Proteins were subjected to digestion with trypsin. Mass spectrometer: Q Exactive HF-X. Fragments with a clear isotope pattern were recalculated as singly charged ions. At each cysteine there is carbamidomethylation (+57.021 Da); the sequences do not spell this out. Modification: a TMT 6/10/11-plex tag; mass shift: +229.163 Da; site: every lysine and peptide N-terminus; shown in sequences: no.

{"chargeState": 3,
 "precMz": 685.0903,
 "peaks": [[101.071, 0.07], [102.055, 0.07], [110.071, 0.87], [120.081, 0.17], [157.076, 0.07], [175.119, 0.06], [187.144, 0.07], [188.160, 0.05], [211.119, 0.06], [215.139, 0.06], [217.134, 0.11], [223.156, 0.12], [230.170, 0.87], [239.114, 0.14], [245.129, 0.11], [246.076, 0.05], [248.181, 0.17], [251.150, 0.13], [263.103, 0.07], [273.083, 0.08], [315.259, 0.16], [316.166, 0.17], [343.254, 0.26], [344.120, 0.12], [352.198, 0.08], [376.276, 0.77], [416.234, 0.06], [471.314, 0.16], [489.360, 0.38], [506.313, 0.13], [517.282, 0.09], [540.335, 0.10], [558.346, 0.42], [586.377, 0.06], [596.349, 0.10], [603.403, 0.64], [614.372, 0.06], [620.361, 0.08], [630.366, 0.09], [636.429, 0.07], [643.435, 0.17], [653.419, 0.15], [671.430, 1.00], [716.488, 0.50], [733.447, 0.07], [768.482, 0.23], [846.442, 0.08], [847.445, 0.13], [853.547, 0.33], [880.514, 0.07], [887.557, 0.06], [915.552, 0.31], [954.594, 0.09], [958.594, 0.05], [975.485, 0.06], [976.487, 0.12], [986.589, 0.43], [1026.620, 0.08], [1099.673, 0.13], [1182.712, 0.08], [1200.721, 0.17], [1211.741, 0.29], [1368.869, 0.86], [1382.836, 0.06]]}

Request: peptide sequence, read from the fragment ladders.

Precursor neutral mass is 2052.249 Da (m/z 685.0903, charge state 3+).

Series: y; read from: C-terminus; start: water plus a proton (19.018):
y1 376.276: +357.258 = K(+229.16)
y2 489.360: +113.084 = L/I
y3 603.403: +114.043 = N
y4 716.488: +113.085 = L/I
y5 853.547: +137.059 = H
y6 954.594: +101.047 = T
y 1382.836: +428.242 = an unresolved gap
End of the y ladder to MH+: 670.42 = an unresolved gap

b ladder, read from the N-terminal end, beginning with a proton (1.007):
b1 343.254: +342.247 = L/I with the terminal +229.16
b2 471.314: +128.060 = Q
b3 558.346: +87.032 = S
b4 671.430: +113.084 = L/I
b5 768.482: +97.052 = P
b6 915.552: +147.070 = F
b7 986.589: +71.037 = A
b8 1099.673: +113.084 = L/I
b9 1200.721: +101.048 = T

The spectrum matches LQSLPFALTHLNLK, whose calculated mass is 2052.250 Da. The masses do not tell L from I, so that choice is not read from the ladders.

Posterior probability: 0.99
Explained peaks: 376.276 is y1, 489.360 is y2, 603.403 is y3, 716.488 is y4, 853.547 is y5, 954.594 is y6, 1382.836 is y10, 343.254 is b1, 471.314 is b2, 558.346 is b3, 671.430 is b4, 768.482 is b5, 915.552 is b6, 986.589 is b7, 1099.673 is b8, 1200.721 is b9, 586.377 is y3-NH3, 540.335 is b3-H2O, 653.419 is b4-H2O, 1182.712 is b9-H2O, 315.259 is a1, 643.435 is a4, 887.557 is a6, 958.594 is a7, 187.144 is int. LT-CO, 211.119 is int. TH-CO, 215.139 is int. LT, 217.134 is int. PF-CO, 223.156 is int. HL-CO, 239.114 is int. TH, 245.129 is int. PF, 251.150 is int. HL, 316.166 is int. PFA, 352.198 is int. LTH, 101.071 is imm. Q, 110.071 is imm. H, 120.081 is imm. F, 230.170 is intact tag